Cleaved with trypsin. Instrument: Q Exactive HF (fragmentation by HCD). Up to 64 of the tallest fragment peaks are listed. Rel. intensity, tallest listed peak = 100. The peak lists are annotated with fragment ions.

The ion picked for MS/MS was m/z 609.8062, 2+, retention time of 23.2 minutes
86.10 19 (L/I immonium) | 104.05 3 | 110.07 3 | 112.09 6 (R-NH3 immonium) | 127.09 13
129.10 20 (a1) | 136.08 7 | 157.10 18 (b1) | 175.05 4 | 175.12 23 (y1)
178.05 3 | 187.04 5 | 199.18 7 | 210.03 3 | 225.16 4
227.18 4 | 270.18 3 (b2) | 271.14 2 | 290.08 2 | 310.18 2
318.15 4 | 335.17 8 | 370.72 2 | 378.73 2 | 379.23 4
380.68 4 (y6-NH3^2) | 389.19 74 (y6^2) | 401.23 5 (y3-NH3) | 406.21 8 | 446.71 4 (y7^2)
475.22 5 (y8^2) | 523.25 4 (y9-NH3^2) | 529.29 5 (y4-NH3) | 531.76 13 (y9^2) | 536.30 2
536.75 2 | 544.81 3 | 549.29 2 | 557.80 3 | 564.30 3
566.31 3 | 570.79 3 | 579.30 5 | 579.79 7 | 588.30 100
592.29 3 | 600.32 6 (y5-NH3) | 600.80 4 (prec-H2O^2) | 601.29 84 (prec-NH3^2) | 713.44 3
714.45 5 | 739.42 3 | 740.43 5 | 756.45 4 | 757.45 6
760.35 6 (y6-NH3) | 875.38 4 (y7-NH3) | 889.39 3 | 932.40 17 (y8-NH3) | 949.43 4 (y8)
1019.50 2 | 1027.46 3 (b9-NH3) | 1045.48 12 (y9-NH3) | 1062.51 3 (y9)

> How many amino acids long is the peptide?
It contains 10 residues.

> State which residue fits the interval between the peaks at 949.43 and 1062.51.
Between the peaks lies a gap of 113.08, matching leucine or isoleucine (L/I), for which the residue mass is 113.08.

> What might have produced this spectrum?
[Carbamyl]-LLGDC[Carbamidomethyl]AQSRR
Certainty: 90%

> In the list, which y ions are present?
y1, y6, y7, y8 and y9.